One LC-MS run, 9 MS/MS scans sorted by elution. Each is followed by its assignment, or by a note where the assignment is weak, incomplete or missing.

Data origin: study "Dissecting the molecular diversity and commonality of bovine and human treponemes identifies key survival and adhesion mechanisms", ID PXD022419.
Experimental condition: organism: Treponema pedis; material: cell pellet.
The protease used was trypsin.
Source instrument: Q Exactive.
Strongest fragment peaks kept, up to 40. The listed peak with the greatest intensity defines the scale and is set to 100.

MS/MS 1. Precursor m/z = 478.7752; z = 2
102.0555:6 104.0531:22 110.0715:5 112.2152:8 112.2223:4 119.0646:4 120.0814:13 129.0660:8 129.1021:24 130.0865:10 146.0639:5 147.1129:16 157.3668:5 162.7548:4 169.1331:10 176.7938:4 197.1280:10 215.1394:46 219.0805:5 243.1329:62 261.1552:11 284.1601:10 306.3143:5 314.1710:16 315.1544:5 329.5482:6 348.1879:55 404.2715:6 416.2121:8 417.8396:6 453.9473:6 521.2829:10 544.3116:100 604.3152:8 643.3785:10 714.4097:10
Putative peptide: IEAVPVSGGK (prob. 0.99)
Intensity explained: 73%
Explained peaks: immonium E 102.0555; y(1)-18 129.1021; y(1)-17 130.0865; y(1) 147.1129; int(VP-28) 169.1331; int(VP) 197.1280; a(2) 215.1394; b(2) 243.1329; y(3) 261.1552; int(PVS) 284.1601; b(3) 314.1710; y(4) 348.1879; y(6) 544.3116; y(7) 643.3785; y(8) 714.4097

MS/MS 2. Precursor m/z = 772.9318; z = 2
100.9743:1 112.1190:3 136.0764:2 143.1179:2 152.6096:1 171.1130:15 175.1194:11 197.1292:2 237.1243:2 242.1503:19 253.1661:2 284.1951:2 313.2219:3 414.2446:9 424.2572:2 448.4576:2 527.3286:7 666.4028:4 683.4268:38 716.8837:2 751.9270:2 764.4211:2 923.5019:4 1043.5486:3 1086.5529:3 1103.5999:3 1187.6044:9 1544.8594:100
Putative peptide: LGAVTYAADIRPAAR (prob. 0.90)
Intensity explained: 82%
Explained peaks: immonium Y 136.0764; a(2) 143.1179; b(2) 171.1130; y(1) 175.1194; b(3) 242.1503; y(4) 414.2446; b(5)-18 424.2572; y(6)-17 666.4028; y(6) 683.4268; p-17^2 764.4211; y(9)-17 923.5019; y(10) 1103.5999; p 1544.8594

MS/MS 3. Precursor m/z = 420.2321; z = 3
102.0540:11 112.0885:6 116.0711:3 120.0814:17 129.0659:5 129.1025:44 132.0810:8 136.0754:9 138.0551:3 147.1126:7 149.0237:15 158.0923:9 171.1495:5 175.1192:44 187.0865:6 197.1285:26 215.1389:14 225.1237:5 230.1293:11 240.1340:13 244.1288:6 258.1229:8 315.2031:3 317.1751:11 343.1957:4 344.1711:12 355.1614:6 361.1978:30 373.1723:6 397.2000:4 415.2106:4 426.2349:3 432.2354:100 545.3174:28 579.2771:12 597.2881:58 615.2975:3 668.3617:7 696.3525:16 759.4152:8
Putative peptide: EIEKDVIAWR (prob. 0.99)
Intensity explained: 65%
Explained peaks: a(1) 102.0540; y(1)-17 158.0923; y(1) 175.1192; a(2) 215.1389; b(2)-18 225.1237; int(AW-28) 230.1293; int(KD) 244.1288; int(AW) 258.1229; int(KDV) 343.1957; y(2)-17 344.1711; int(EKD-18) 355.1614; y(2) 361.1978; int(EKD) 373.1723; y(3)-17 415.2106; y(3) 432.2354; y(4) 545.3174; b(5)-18 597.2881; b(5) 615.2975; b(6)-18 696.3525; y(6) 759.4152

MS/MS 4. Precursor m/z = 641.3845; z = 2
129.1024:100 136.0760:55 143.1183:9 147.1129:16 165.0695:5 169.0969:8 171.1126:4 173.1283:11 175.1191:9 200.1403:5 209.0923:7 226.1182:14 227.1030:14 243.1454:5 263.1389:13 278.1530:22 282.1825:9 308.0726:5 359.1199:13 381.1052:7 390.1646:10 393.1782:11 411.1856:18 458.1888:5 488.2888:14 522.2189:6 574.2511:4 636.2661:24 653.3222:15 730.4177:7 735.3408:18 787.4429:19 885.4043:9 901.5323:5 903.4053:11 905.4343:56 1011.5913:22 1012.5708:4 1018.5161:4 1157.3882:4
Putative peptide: AAKPAILEPIMK (prob. 0.90)
Intensity explained: 30%
Explained peaks: y(1)-18 129.1024; y(1) 147.1129; y(2) 278.1530; y(4) 488.2888; y(6) 730.4177; y(9) 1011.5913
Another precursor seems to contribute: NKPSPEYSIGLVNEDMK/3 at m/z 640.99, with b(2) 243.1454; y(3) 393.1782; y(5) 636.2661; b(6) 653.3222; y(8) 905.4343

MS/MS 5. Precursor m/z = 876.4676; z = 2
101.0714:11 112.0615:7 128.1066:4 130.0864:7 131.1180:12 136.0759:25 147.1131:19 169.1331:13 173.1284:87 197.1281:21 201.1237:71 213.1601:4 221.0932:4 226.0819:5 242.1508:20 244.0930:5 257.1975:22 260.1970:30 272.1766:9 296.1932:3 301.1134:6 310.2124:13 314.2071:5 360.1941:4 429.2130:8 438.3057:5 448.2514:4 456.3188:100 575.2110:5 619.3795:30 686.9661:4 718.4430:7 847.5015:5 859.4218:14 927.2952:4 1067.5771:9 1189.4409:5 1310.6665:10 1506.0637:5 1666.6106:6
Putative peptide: TVLQNEGYEVYPVLK (prob. 0.99)
Intensity explained: 83%
Explained peaks: immonium Q 101.0714; y(1)-17 130.0864; immonium Y 136.0759; y(1) 147.1131; int(PV-28) 169.1331; a(2) 173.1284; int(PV) 197.1281; b(2) 201.1237; int(VL) 213.1601; int(GY) 221.0932; int(NE-18) 226.0819; int(LQ) 242.1508; int(NE) 244.0930; y(2) 260.1970; b(3)-18 296.1932; int(NEG) 301.1134; int(PVL) 310.2124; b(3) 314.2071; int(VYP) 360.1941; y(4)-18 438.3057; y(4) 456.3188; y(5) 619.3795; y(6) 718.4430; y(7) 847.5015; y(9) 1067.5771; y(11) 1310.6665

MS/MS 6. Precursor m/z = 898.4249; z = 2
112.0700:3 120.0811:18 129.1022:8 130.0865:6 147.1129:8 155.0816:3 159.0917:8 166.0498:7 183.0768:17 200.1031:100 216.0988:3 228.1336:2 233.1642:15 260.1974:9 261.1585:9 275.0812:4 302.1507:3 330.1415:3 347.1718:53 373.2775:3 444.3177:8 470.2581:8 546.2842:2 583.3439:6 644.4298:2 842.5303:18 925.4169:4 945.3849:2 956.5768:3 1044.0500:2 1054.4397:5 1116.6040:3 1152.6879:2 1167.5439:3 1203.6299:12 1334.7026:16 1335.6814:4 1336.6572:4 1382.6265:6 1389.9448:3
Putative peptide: LNWTNLESYEWQGR (prob. 0.90)
Intensity explained: 8%
Explained peaks: immonium W 159.0917; b(2) 228.1336; y(4) 546.2842; y(7) 925.4169; y(8) 1054.4397; y(9) 1167.5439; y(11) 1382.6265
Another precursor seems to contribute: AQFIMSC[+57.0215]NPTSLAILK/2 at m/z 897.47, with y(1) 147.1129; b(2) 200.1031; y(2) 260.1974; b(3) 347.1718; y(3) 373.2775; y(4) 444.3177; y(6) 644.4298; y(8) 842.5303; y(9) 956.5768; y(10) 1116.6040

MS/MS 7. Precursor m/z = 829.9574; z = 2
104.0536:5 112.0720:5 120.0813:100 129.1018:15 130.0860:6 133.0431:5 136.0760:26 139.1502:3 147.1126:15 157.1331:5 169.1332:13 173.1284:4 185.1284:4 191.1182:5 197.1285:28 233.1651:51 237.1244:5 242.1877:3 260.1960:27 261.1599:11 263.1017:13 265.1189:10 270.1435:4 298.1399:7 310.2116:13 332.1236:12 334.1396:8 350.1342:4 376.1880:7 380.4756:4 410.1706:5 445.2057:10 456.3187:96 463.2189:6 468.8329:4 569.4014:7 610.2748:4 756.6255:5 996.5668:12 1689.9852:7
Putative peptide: LFDSLSYTYLPVIK (prob. 0.99)
Intensity explained: 86%
Explained peaks: immonium F 120.0813; y(1)-18 129.1018; y(1)-17 130.0860; immonium Y 136.0760; y(1) 147.1126; int(PV-28) 169.1332; int(PV) 197.1285; a(2) 233.1651; int(YT-28) 237.1244; y(2)-18 242.1877; y(2) 260.1960; b(2) 261.1599; int(FD) 263.1017; int(YT) 265.1189; int(LPV) 310.2116; int(FDS-18) 332.1236; int(FDS) 350.1342; b(3) 376.1880; b(4)-18 445.2057; y(4) 456.3187; b(4) 463.2189; y(5) 569.4014; y(8) 996.5668

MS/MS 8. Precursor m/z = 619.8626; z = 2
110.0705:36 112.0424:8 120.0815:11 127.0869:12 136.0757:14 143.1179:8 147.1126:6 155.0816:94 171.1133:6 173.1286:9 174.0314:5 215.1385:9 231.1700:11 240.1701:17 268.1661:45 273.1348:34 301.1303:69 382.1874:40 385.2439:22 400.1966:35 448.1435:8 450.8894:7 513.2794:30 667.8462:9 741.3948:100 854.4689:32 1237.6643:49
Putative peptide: HYVILDIPGLV (prob. 0.99)
Intensity explained: 81%
Explained peaks: immonium H 110.0705; int(PG-28) 127.0869; immonium Y 136.0757; int(GL-28) 143.1179; int(PG) 155.0816; int(GL) 171.1133; y(2) 231.1700; int(IPG) 268.1661; a(2) 273.1348; b(2) 301.1303; b(3)-18 382.1874; y(4) 385.2439; b(3) 400.1966; b(4) 513.2794; b(6) 741.3948; b(7) 854.4689

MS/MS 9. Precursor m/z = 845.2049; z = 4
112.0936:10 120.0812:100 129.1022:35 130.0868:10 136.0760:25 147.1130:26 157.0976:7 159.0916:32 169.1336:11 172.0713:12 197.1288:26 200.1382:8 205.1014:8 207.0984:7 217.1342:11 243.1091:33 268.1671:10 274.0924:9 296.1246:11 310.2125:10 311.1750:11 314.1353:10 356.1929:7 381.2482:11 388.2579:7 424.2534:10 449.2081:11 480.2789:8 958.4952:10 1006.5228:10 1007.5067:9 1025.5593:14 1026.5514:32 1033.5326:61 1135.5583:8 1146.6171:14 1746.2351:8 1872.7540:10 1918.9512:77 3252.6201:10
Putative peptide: MTEYKPVIAILTVPSEYAQEAADKLVEAGIK (prob. 0.60)
Explained peaks: y(1)-18 129.1022; y(1)-17 130.0868; immonium Y 136.0760; y(1) 147.1130; a(2) 205.1014; int(PSE-18) 296.1246; int(PVI) 310.2125; int(PSE) 314.1353; int(PVIA) 381.2482; y(4) 388.2579; b(9) 1033.5326; b(10) 1146.6171; y(18) 1918.9512